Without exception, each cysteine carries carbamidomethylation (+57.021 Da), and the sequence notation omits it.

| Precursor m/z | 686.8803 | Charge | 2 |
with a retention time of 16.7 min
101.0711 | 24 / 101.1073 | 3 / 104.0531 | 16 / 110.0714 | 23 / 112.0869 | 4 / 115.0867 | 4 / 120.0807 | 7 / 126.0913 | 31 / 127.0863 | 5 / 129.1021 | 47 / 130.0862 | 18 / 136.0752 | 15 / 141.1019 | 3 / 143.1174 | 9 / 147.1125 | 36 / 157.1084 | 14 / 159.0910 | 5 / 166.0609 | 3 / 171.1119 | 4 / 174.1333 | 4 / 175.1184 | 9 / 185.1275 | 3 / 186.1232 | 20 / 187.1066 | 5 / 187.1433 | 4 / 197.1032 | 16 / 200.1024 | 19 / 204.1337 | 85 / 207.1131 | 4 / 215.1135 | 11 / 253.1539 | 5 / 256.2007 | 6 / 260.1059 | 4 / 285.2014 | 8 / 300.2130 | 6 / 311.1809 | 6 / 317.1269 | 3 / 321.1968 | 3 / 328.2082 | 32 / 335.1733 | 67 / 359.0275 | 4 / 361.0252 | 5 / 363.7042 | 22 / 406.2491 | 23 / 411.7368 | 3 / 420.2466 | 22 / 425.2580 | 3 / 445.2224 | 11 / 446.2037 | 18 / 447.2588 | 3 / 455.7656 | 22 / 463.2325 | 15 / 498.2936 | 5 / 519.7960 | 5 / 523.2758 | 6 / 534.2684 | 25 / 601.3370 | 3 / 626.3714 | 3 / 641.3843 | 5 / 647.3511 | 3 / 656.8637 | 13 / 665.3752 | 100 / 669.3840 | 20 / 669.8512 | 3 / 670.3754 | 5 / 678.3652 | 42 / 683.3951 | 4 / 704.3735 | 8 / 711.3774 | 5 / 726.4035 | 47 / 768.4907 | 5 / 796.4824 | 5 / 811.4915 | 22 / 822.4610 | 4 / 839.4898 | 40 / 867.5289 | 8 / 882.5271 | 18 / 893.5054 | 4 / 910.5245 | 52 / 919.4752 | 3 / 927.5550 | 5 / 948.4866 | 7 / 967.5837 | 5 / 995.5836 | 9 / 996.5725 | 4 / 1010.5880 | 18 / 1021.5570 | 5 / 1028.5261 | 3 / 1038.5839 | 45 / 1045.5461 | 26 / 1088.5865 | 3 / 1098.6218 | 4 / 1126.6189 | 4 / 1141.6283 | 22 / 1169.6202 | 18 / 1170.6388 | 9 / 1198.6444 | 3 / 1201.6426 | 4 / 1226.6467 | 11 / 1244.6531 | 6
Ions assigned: immonium Q = 101.0711 | immonium K = 101.1073 | immonium M = 104.0531 | immonium R-NH3 = 112.0869 | immonium F = 120.0807 | y1-H2O = 129.1021 | y1-NH3 = 130.0862 | internal-GI-CO = 143.1174 | y1 = 147.1125 | internal-GI = 171.1119 | internal-IA = 185.1275 | y2-H2O = 186.1232 | y2-NH3 = 187.1066 | internal-AQ = 200.1024 | y2 = 204.1337 | internal-QM = 260.1059 | a2 = 300.2130 | b2-NH3 = 311.1809 | internal-QMG = 317.1269 | b2 = 328.2082 | y3 = 335.1733 | b6²⁺ = 363.7042 | b7-NH3²⁺ = 411.7368 | b7²⁺ = 420.2466 | b3 = 425.2580 | y4-H2O = 445.2224 | y4-NH3 = 446.2037 | b8²⁺ = 455.7656 | y4 = 463.2325 | b9²⁺ = 519.7960 | y10²⁺ = 523.2758 | y5 = 534.2684 | a5 = 641.3843 | y6 = 647.3511 | b5 = 669.3840 | prec-NH3²⁺ = 678.3652 | y7 = 704.3735 | b6 = 726.4035 | a7 = 811.4915 | b7-NH3 = 822.4610 | b7 = 839.4898 | a8 = 882.5271 | b8-NH3 = 893.5054 | b8 = 910.5245 | y9 = 948.4866 | a9 = 1010.5880 | b9-NH3 = 1021.5570 | y10-NH3 = 1028.5261 | b9 = 1038.5839 | y10 = 1045.5461 | a10 = 1141.6283 | b10 = 1169.6202 | a11 = 1198.6444 | b11 = 1226.6467
Possible sequences: {"RK(carb)PPFGIAQMGK": 0.90}
Mods: carbamylation on K2
Chemical formula: C61H101N19O15S
Share of listed intensity explained: 70%
Organism: Streptomyces coelicolor
Neutral mass: 1371.746 Da
Stretches of unproven order: R1-K2, P4-F5

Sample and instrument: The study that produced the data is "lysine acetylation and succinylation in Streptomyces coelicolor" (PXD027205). The sample material stems from Streptomyces coelicolor. Recorded for this sample: strain: M145; material: mycelium cells; medium: TSB with 50 mM glucose; time: log phase, 2 days. Cleaved with trypsin. Acquisition details: instrument Q Exactive HF-X, fragmentation HCD.